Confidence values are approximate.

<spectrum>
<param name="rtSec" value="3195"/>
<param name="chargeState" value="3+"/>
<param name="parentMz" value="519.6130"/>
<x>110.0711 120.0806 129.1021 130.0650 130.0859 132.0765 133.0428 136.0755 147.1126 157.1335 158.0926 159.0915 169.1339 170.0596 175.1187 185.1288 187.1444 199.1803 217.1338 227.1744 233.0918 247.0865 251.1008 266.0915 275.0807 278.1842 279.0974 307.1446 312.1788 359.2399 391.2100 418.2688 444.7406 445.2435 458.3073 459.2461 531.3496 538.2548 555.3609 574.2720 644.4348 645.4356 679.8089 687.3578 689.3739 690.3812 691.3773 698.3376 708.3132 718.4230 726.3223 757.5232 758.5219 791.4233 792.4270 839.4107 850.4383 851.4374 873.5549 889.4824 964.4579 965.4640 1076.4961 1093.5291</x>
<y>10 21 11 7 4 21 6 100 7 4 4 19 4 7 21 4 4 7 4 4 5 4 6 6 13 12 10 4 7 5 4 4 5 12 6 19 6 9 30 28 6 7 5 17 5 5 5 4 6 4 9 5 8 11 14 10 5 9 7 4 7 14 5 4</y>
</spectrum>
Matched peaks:
m/z 136.0755: immonium Y
m/z 555.3609: y5
m/z 175.1187: y1
m/z 278.1842: y5²⁺
m/z 110.0711: immonium H
m/z 839.4107: b8
m/z 726.3223: b7
m/z 458.3073: y4
m/z 708.3132: b7-H2O
m/z 359.2399: y3
m/z 158.0926: y1-NH3
m/z 718.4230: y6
Candidate peptides:
  GAEHMSLLYPVAIR: good, 90%
Mods: none; Formula: C70H113N19O19S; Monoisotopic mass: 1555.8181 Da; Mass error: -0.6 ppm; Matched intensity: 34%; Bond coverage: 6 of 13; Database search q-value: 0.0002; Precursor neutral mass: 1555.817 Da; Order taken from the database: G1-L7, A12-I13
Likely co-fragmented peptide: NC[Carbamidomethyl]WQNYLDFHR (3+), giving b2 275.0807, y2 312.1788, y3 459.2461, y4 574.2720, y5 687.3578, y7 964.4579

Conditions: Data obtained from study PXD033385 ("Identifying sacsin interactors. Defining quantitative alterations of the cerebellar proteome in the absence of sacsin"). The study's record names Homo sapiens and Mus musculus. Sample details: strain: C57BL/6; material: cerebellum; genotype: wild type; extract: whole tissue lysate (8 M urea); method: Orbitrap Exploris 480. The proteins were cleaved with trypsin. MS2 fragmentation method: HCD.